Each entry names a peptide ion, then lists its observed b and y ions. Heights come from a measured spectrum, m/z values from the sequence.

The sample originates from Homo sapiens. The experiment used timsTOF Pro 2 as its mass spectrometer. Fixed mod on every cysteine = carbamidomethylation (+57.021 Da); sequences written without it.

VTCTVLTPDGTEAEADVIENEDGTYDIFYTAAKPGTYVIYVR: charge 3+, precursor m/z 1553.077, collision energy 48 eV
361.154/235 <b3>
561.270/459 <b5>
674.354/999 <b6>
775.402/438 <b7>
1149.594/500 <y20^2>
1474.673/102 <b14>

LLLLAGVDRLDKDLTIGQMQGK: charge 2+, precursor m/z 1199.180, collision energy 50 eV
591.292/454 <y5>
648.313/527 <y6>
761.397/690 <y7>
975.529/999 <y9>
1179.710/200 <b11>
1535.916/636 <b14>

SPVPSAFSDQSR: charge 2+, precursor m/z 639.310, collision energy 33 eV
284.160/349 <b3>
381.213/264 <b4>
390.210/365 <y3>
505.237/201 <y4>
539.282/127 <b6>
592.269/174 <y5>
739.337/360 <y6>
810.374/111 <y7>
897.406/227 <y8>
994.459/999 <y9>
1093.527/137 <y10>